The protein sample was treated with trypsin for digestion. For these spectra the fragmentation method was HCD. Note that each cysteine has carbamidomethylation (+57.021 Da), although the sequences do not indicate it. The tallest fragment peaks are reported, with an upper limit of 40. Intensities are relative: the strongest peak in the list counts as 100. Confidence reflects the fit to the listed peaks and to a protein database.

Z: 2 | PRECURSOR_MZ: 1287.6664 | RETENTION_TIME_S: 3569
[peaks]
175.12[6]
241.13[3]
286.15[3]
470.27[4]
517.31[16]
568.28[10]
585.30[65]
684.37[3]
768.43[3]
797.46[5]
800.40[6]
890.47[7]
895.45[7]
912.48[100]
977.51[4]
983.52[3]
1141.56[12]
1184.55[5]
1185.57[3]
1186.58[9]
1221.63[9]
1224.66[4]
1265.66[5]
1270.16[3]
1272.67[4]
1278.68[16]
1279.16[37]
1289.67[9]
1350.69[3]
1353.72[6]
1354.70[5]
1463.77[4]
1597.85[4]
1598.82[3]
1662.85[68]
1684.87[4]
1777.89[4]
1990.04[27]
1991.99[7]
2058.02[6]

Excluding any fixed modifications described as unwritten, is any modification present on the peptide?
None to report.

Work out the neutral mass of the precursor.
Multiplying (m/z − 1.00728) by 2 gives a neutral mass of 2573.318 Da.

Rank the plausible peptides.
RELADVLDAQIEMLSPFEAVATR (0.99)

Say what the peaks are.
175.12 y1
286.15 b2
470.27 b4
517.31 y5
568.28 b5-NH3
585.30 b5
684.37 b6
797.46 b7
890.47 y8
895.45 b8-NH3
912.48 b8
977.51 y9
983.52 b9
1141.56 b21-NH3²⁺
1221.63 y11
1224.66 b11
1278.68 prec-H2O²⁺
1279.16 prec-NH3²⁺
1350.69 y12
1353.72 b12
1463.77 y13
1597.85 b14
1662.85 y15
1684.87 b15
1777.89 y16
1990.04 y18
2058.02 b18

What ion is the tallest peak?
m/z 912.48 = b8; the first 8 residues (RELADVLD), charge 1+.